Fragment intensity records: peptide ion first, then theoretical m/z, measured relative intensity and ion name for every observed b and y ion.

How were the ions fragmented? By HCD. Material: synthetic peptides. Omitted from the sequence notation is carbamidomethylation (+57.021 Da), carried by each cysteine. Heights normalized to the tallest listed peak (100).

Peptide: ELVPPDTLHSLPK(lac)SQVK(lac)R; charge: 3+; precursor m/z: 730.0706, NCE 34
```text
175.119 Th, 24 "y1+";
243.134 Th, 51 "b2+";
342.202 Th, 4 "b3+";
375.235 Th, 4 "y2+";
474.303 Th, 3 "y3+";
493.785 Th, 43 "y7++";
550.327 Th, 2 "y8++";
602.362 Th, 5 "y4+";
662.373 Th, 3 "y10++";
689.394 Th, 21 "y5+";
718.915 Th, 1 "y11++";
769.438 Th, 4 "y12++";
826.952 Th, 4 "y13++";
875.478 Th, 26 "y14++";
889.510 Th, 8 "y6+";
907.488 Th, 1 "b16++";
924.005 Th, 100 "y15++";
973.539 Th, 4 "y16++";
986.563 Th, 78 "y7+";
1099.647 Th, 10 "y8+";
1186.679 Th, 24 "y9+";
1323.738 Th, 17 "y10+";
1436.822 Th, 3 "y11+";
1537.870 Th, 1 "y12+";
1652.897 Th, 2 "y13+";
1749.949 Th, 2 "y14+"
```

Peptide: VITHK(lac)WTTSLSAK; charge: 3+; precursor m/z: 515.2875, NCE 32
```text
147.113 Th, 54 "y1+";
213.160 Th, 44 "b2+";
218.150 Th, 37 "y2+";
253.153 Th, 2 "y5++";
303.676 Th, 3 "y6++";
305.182 Th, 58 "y3+";
314.207 Th, 15 "b3+";
354.200 Th, 6 "y7++";
418.266 Th, 15 "y4+";
419.235 Th, 29 "b6++";
451.266 Th, 10 "b4+";
469.758 Th, 2 "b7++";
505.298 Th, 63 "y5+";
547.298 Th, 6 "y9++";
606.346 Th, 87 "y6+";
615.828 Th, 36 "y10++";
651.382 Th, 25 "b5+";
663.856 Th, 5 "b11++";
666.351 Th, 100 "y11++";
707.393 Th, 77 "y7+";
722.893 Th, 56 "y12++";
837.462 Th, 6 "b6+";
893.473 Th, 43 "y8+";
938.509 Th, 5 "b7+";
1039.557 Th, 2 "b8+";
1093.589 Th, 49 "y9+";
1126.589 Th, 1 "b9+"
```

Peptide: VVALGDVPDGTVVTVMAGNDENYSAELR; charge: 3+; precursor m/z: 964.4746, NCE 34
```text
175.119 Th, 28 "y1+";
199.144 Th, 44 "b2+";
270.181 Th, 59 "b3+";
288.203 Th, 31 "y2+";
383.265 Th, 9 "b4+";
417.246 Th, 14 "y3+";
440.287 Th, 4 "b5+";
488.283 Th, 13 "y4+";
555.314 Th, 33 "b6+";
575.315 Th, 31 "y5+";
654.382 Th, 33 "b7+";
738.378 Th, 14 "y6+";
852.421 Th, 22 "y7+";
981.464 Th, 31 "y8+";
1024.531 Th, 19 "b11+";
1096.491 Th, 22 "y9+";
1123.599 Th, 12 "b12+";
1210.533 Th, 29 "y10+";
1267.555 Th, 100 "y11+";
1338.592 Th, 65 "y12+";
1469.633 Th, 51 "y13+";
1568.701 Th, 10 "y14+";
1669.749 Th, 12 "y15+";
1768.817 Th, 6 "y16+"
```

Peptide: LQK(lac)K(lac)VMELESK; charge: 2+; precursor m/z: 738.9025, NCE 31
```text
147.113 Th, 41 "y1+";
234.145 Th, 97 "y2+";
242.150 Th, 99 "b2+";
363.187 Th, 26 "y3+";
436.749 Th, 1 "b6++";
442.266 Th, 75 "b3+";
476.271 Th, 41 "y4+";
518.273 Th, 5 "y8++";
557.812 Th, 2 "b8++";
605.314 Th, 31 "y5+";
618.331 Th, 32 "y9++";
642.382 Th, 24 "b4+";
682.361 Th, 8 "y10++";
736.355 Th, 73 "y6+";
741.451 Th, 12 "b5+";
835.423 Th, 89 "y7+";
872.491 Th, 4 "b6+";
1001.534 Th, 7 "b7+";
1035.539 Th, 76 "y8+";
1114.618 Th, 1 "b8+";
1235.655 Th, 100 "y9+";
1330.692 Th, 1 "b10+";
1363.714 Th, 2 "y10+"
```

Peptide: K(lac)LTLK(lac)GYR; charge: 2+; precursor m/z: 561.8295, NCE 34
```text
175.119 Th, 9 "y1+";
298.164 Th, 1 "y4++";
314.207 Th, 13 "b2+";
338.182 Th, 2 "y2+";
354.706 Th, 1 "y5++";
395.204 Th, 17 "y3+";
405.229 Th, 1 "y6++";
415.255 Th, 14 "b3+";
528.339 Th, 1 "b4+";
595.320 Th, 19 "y4+";
708.404 Th, 19 "y5+";
809.452 Th, 100 "y6+";
922.536 Th, 25 "y7+"
```

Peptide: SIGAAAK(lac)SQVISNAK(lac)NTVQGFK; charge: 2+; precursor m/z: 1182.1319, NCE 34
```text
147.113 Th, 21 "y1+";
201.123 Th, 21 "b2+";
258.145 Th, 32 "b3+";
294.181 Th, 11 "y2+";
329.182 Th, 46 "b4+";
351.203 Th, 37 "y3+";
400.219 Th, 31 "b5+";
471.256 Th, 28 "b6+";
479.261 Th, 46 "y4+";
578.330 Th, 25 "y5+";
671.372 Th, 14 "b7+";
679.377 Th, 27 "y6+";
793.420 Th, 46 "y7+";
982.526 Th, 60 "y17++";
985.531 Th, 18 "b10+";
993.536 Th, 32 "y8+";
1064.573 Th, 39 "y9+";
1178.616 Th, 32 "y10+";
1265.648 Th, 100 "y11+";
1378.733 Th, 74 "y12+";
1477.801 Th, 26 "y13+";
1605.859 Th, 16 "y14+";
1692.891 Th, 45 "y15+"
```

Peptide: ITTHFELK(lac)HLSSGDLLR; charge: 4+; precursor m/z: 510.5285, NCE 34
```text
175.119 Th, 22 "y1+";
215.139 Th, 7 "b2+";
288.203 Th, 13 "y2+";
401.287 Th, 27 "y3+";
499.275 Th, 16 "y9++";
516.314 Th, 5 "y4+";
573.336 Th, 12 "y5+";
575.309 Th, 27 "y14+++";
590.311 Th, 9 "b9++";
599.333 Th, 8 "y10++";
608.992 Th, 7 "y15+++";
642.674 Th, 16 "y16+++";
655.875 Th, 9 "y11++";
660.367 Th, 28 "y6+";
720.396 Th, 13 "y12++";
729.357 Th, 8 "b6+";
747.400 Th, 100 "y7+";
793.930 Th, 27 "y13++";
860.484 Th, 49 "y8+";
862.460 Th, 12 "y14++";
997.543 Th, 26 "y9+";
1042.557 Th, 2 "b8+";
1197.659 Th, 5 "y10+";
1310.743 Th, 3 "y11+"
```

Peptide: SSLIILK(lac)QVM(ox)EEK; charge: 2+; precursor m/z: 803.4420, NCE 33
```text
147.113 Th, 17 "y1+";
175.071 Th, 10 "b2+";
276.155 Th, 10 "y2+";
288.155 Th, 100 "b3+";
401.239 Th, 70 "b4+";
405.198 Th, 11 "y3+";
478.295 Th, 4 "b8++";
490.242 Th, 2 "y7++";
514.324 Th, 22 "b5+";
546.784 Th, 6 "y8++";
552.233 Th, 36 "y4+";
601.347 Th, 17 "b10++";
603.326 Th, 2 "y9++";
627.408 Th, 4 "b6+";
651.302 Th, 27 "y5+";
779.360 Th, 35 "y6+";
827.524 Th, 2 "b7+";
979.477 Th, 58 "y7+";
1092.561 Th, 70 "y8+";
1205.645 Th, 57 "y9+";
1318.729 Th, 10 "y10+"
```

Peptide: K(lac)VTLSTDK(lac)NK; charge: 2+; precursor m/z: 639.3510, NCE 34
```text
147.113 Th, 8 "y1+";
261.156 Th, 9 "y2+";
300.192 Th, 21 "b2+";
401.239 Th, 29 "b3+";
461.272 Th, 17 "y3+";
576.299 Th, 10 "y4+";
677.346 Th, 13 "y5+";
764.378 Th, 43 "y6+";
877.463 Th, 22 "y7+";
978.510 Th, 100 "y8+";
1077.579 Th, 12 "y9+"
```

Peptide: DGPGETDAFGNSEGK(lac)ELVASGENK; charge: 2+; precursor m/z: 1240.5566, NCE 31
```text
147.113 Th, 3 "y1+";
261.156 Th, 17 "y2+";
270.108 Th, 4 "b3+";
327.130 Th, 4 "b4+";
390.198 Th, 3 "y3+";
447.220 Th, 31 "y4+";
456.173 Th, 21 "b5+";
534.252 Th, 53 "y5+";
557.220 Th, 10 "b6+";
605.289 Th, 100 "y6+";
672.247 Th, 10 "b7+";
704.357 Th, 38 "y7+";
743.284 Th, 24 "b8+";
767.373 Th, 2 "y14++";
817.441 Th, 24 "y8+";
869.418 Th, 1 "y16++";
890.353 Th, 13 "b9+";
904.937 Th, 1 "y17++";
938.416 Th, 2 "b18++";
946.484 Th, 17 "y9+";
947.374 Th, 4 "b10+";
962.450 Th, 1 "y18++";
1012.974 Th, 1 "y19++";
1061.417 Th, 4 "b11+";
1146.600 Th, 4 "y10+";
1148.449 Th, 3 "b12+";
1154.532 Th, 26 "y22++";
1183.043 Th, 3 "y23++";
1203.622 Th, 20 "y11+";
1277.492 Th, 3 "b13+";
1332.664 Th, 7 "y12+";
1334.513 Th, 1 "b14+";
1419.696 Th, 17 "y13+";
1533.739 Th, 8 "y14+";
1534.629 Th, 2 "b15+";
1590.761 Th, 32 "y15+";
1663.672 Th, 3 "b16+";
1737.829 Th, 14 "y16+";
1776.756 Th, 2 "b17+";
1808.866 Th, 5 "y17+";
1875.824 Th, 5 "b18+";
1923.893 Th, 2 "y18+";
1946.861 Th, 1 "b19+"
```

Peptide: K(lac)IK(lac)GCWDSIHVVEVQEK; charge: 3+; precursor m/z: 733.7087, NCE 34
```text
147.113 Th, 57 "y1+";
276.155 Th, 43 "y2+";
314.207 Th, 90 "b2+";
404.214 Th, 36 "y3+";
484.264 Th, 37 "y8++";
503.282 Th, 51 "y4+";
514.324 Th, 71 "b3+";
584.322 Th, 12 "y10++";
632.325 Th, 67 "y5+";
731.393 Th, 100 "y6+";
734.875 Th, 43 "y12++";
814.891 Th, 28 "y13++";
830.462 Th, 76 "y7+";
843.401 Th, 22 "y14++";
967.521 Th, 99 "y8+";
1080.605 Th, 20 "y9+";
1167.637 Th, 40 "y10+";
1282.664 Th, 30 "y11+";
1468.743 Th, 20 "y12+"
```

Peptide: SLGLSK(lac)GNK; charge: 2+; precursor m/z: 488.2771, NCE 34
```text
147.113 Th, 6 "y1+";
201.123 Th, 24 "b2+";
258.145 Th, 19 "b3+";
261.156 Th, 5 "y2+";
303.166 Th, 1 "y5++";
318.177 Th, 17 "y3+";
359.708 Th, 1 "y6++";
371.229 Th, 3 "b4+";
444.761 Th, 1 "y8++";
458.261 Th, 1 "b5+";
518.293 Th, 11 "y4+";
605.325 Th, 39 "y5+";
718.409 Th, 8 "y6+";
775.431 Th, 100 "y7+";
888.515 Th, 1 "y8+"
```

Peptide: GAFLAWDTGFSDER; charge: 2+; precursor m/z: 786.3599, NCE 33
```text
129.066 Th, 4 "b2+";
175.119 Th, 34 "y1+";
276.134 Th, 72 "b3+";
304.162 Th, 49 "y2+";
389.218 Th, 17 "b4+";
419.188 Th, 5 "y3+";
460.255 Th, 8 "b5+";
506.221 Th, 7 "y4+";
653.289 Th, 7 "y5+";
710.310 Th, 22 "y6+";
811.358 Th, 62 "y7+";
926.385 Th, 64 "y8+";
1112.464 Th, 100 "y9+";
1183.501 Th, 83 "y10+";
1296.585 Th, 14 "y11+"
```